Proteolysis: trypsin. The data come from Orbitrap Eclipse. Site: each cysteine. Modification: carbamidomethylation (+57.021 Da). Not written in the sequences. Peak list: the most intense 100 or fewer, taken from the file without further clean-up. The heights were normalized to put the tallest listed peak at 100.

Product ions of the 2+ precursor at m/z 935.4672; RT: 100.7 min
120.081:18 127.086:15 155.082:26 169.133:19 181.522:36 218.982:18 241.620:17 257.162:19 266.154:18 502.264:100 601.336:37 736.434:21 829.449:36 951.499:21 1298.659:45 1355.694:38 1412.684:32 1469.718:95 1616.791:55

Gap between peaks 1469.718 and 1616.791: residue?
Between the peaks lies a gap of 147.073, matching phenylalanine (F), for which the residue mass is 147.068.

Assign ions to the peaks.
502.264  y4
601.336  y5
829.449  y7
1298.659  y10
1355.694  y11
1412.684  y12
1469.718  y13
1616.791  y14
155.082  b2
127.086  a2
120.081  imm(F)

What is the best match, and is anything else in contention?
GPVFGGGPWWEVVPETR
Estimated probability: 0.99
Alternatives: none

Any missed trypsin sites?
Missed sites: 0.